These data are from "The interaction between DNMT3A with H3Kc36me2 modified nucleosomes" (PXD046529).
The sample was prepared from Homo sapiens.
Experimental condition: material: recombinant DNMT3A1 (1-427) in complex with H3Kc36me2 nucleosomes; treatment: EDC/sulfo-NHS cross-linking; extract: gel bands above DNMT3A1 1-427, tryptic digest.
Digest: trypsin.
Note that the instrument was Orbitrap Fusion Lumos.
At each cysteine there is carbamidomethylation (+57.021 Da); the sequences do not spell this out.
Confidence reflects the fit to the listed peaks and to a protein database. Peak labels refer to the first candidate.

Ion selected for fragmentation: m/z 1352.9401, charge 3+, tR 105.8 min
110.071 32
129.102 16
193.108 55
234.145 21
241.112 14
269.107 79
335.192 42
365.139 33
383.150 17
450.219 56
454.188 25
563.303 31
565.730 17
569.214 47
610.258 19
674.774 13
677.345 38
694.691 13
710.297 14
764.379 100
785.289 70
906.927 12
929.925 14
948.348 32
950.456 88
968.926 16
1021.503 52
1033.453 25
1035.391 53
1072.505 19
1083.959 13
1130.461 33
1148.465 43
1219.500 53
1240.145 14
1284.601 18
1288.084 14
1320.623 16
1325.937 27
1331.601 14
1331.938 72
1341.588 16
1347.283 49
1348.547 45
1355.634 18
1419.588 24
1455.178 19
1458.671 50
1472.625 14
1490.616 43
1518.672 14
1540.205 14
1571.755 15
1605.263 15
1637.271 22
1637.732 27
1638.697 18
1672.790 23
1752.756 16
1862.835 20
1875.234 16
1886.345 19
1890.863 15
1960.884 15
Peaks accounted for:
- 234.145: y2
- 335.192: y3
- 450.219: y4
- 563.303: y5
- 677.345: y6
- 764.379: y7
- 950.456: y8
- 1021.503: y9
- 1458.671: y13
- 1571.755: y14
- 1672.790: y15
- 1890.863: y17
- 1455.178: y27^2+
- 269.107: b2
- 383.150: b3
- 454.188: b4
- 569.214: b5
- 785.289: b7
- 948.348: b8
- 1035.391: b9
- 1148.465: b10
- 1219.500: b11
- 610.258: b11^2+
- 1348.547: b12
- 674.774: b12^2+
- 1419.588: b13
- 710.297: b13^2+
- 1490.616: b14
- 968.926: b18^2+
- 1033.453: b19^2+
- 1083.959: b20^2+
- 1518.672: b28^2+
- 129.102: y1-18
- 1886.345: y35-17^2+
- 365.139: b3-18
- 1130.461: b10-18
- 565.730: b10-18^2+
- 1472.625: b14-18
- 1638.697: b30-17^2+
- 241.112: a2
- 1331.601: precursor-64^3+
- 1347.283: precursor-17^3+
- 110.071: immonium H
Proposed peptide: HMNADTDYSIAEAAFNKGETAM[+15.9949]TIN[-17.0265]GPWAWSNIDTSK
Confidence: 70%
Also possible: n/a